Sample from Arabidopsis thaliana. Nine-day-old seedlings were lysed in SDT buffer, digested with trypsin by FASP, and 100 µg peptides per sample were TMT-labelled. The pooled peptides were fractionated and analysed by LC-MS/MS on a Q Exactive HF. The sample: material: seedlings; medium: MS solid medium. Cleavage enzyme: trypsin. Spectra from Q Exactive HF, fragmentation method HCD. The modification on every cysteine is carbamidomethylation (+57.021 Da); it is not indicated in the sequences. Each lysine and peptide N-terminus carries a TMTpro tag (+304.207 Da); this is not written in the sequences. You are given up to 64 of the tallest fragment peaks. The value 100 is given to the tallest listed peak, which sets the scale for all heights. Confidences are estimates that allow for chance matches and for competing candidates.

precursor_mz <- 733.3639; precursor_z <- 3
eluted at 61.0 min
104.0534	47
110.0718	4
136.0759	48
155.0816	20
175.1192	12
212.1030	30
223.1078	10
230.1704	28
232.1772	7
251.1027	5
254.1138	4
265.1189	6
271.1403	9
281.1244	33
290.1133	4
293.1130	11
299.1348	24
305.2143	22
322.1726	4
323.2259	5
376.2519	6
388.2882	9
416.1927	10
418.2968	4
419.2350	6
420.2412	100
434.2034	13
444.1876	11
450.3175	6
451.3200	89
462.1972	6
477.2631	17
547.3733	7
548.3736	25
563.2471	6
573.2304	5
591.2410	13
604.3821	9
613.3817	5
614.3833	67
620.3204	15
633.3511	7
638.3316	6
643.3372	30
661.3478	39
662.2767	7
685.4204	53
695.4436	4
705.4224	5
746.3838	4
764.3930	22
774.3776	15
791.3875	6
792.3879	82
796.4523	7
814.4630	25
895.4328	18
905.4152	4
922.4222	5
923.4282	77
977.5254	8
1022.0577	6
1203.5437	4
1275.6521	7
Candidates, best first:
* N[+0.9840]GPSMMPGGSYEAYK [very strong]
Modified residues: deamidation on N1; Elemental formula: C84[13C]14H150N18[15N]4O30S2; Monoisotopic mass: 2197.0681 Da; Error: +0.8 ppm; Matched intensity: 77%; Backbone bonds with an ion: 10 of 14; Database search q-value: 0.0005; From protein: 6-phosphogluconate dehydrogenase, decarboxylating 2 (PGD2, Q9FWA3); Protein positions: 141-155; Protein's organism: Arabidopsis thaliana; Measured neutral mass: 2197.070 Da; Stretches of unproven order: P3-S4, P7-S10
Peaks accounted for:
| m/z | ion |
|---|---|
| 451.3200 | y1 |
| 614.3833 | y2 |
| 685.4204 | y3 |
| 814.4630 | y4 |
| 977.5254 | y5 |
| 1275.6521 | y9 |
| 638.3316 | y9++ |
| 420.2412 | b1 |
| 477.2631 | b2 |
| 661.3478 | b4 |
| 792.3879 | b5 |
| 923.4282 | b6 |
| 796.4523 | y4-H2O |
| 643.3372 | b4-H2O |
| 774.3776 | b5-H2O |
| 905.4152 | b6-H2O |
| 1203.5437 | b10-H2O |
| 633.3511 | a4 |
| 764.3930 | a5 |
| 895.4328 | a6 |
| 155.0816 | internal GP |
| 212.1030 | internal PGG |
| 223.1078 | internal SY-CO |
| 251.1027 | internal SY |
| 265.1189 | internal YE-CO |
| 293.1130 | internal YE |
| 299.1348 | internal PGGS |
| 462.1972 | internal PGGSY |
| 591.2410 | internal PGGSYE |
| 104.0534 | M immonium |
| 136.0759 | Y immonium |
| 305.2143 | intact tag |